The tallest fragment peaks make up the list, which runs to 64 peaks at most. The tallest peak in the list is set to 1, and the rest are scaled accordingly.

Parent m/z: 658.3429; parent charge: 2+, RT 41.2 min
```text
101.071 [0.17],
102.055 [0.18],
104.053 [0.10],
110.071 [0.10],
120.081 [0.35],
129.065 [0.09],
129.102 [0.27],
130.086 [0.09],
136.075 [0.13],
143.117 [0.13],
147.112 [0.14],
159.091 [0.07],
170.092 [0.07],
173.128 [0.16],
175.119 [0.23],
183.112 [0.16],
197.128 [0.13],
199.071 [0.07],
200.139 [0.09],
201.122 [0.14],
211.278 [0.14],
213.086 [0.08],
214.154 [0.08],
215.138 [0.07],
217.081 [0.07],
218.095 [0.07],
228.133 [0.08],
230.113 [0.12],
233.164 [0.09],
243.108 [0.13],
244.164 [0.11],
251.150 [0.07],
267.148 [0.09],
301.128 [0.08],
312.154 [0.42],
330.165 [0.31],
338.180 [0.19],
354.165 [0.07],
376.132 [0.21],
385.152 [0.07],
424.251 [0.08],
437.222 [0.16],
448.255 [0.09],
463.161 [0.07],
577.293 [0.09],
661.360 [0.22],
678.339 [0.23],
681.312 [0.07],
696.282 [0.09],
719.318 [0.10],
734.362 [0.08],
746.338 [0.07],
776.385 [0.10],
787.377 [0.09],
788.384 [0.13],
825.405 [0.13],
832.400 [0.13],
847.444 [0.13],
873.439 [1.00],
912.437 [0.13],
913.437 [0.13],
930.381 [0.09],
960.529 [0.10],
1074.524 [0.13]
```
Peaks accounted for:
m/z 102.055: imm. E
m/z 173.128: a2+
m/z 175.119: y1+
m/z 183.112: b2-H2O+
m/z 201.122: b2+
m/z 312.154: b3-H2O+
m/z 330.165: b3+
m/z 437.222: y8++
m/z 661.360: y6+
m/z 776.385: y7+
m/z 873.439: y8+
Candidates, best first:
- LSELPDASITNR, 90%
Mods: none | Chemical formula: C55H94N16O21 | Calculated mass: 1314.6779 Da | Precursor mass error: -5.1 ppm | Explained intensity: 34% | Bond coverage: 6 of 11 | From protein: Uncharacterized protein LOC116300761 (LOC116300761, A0A6P8IFS6) | Measured neutral mass: 1314.671 Da

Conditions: Species of origin: Actinia fragacea. Experimental condition: material: nematocysts; extract: SDT buffer protein extract, trypsin digest. The protease used was trypsin. Acquisition was done on Q Exactive HF.